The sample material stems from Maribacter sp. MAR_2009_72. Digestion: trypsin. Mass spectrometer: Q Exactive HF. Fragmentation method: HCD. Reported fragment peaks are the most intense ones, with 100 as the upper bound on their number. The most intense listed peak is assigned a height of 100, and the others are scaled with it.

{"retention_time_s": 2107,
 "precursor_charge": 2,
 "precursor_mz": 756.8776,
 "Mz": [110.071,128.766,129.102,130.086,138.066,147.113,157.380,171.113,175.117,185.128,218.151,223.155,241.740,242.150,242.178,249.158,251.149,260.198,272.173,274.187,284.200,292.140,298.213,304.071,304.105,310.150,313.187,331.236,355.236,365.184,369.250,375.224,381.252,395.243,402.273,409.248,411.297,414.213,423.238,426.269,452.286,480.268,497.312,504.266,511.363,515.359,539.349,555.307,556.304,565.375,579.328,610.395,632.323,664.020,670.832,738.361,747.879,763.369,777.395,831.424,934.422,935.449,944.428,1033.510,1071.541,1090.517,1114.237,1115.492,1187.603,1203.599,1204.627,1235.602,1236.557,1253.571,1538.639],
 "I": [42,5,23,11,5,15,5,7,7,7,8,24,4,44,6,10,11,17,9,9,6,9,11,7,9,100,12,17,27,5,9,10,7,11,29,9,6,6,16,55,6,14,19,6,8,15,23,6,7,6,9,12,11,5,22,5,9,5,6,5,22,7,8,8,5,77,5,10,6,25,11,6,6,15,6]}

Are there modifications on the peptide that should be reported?
No, none to report.

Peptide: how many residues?
Residue count: 15.

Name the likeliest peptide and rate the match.
TAHIGVGNMGAEDLK
Estimated confidence: 99%

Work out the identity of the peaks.
147.113 -> y1 | 260.198 -> y2 | 375.224 -> y3 | 504.266 -> y4 | 632.323 -> y6 | 763.369 -> y7 | 934.422 -> y9 | 1033.510 -> y10 | 1090.517 -> y11 | 1203.599 -> y12 | 670.832 -> y13(2+) | 310.150 -> b3 | 423.238 -> b4 | 579.328 -> b6 | 1253.571 -> b13 | 129.102 -> y1-H2O | 130.086 -> y1-NH3 | 292.140 -> b3-H2O | 395.243 -> a4 | 747.879 -> p-H2O(2+) | 171.113 -> internal-IG | 223.155 -> internal-HI-CO | 251.149 -> internal-HI | 110.071 -> imm. H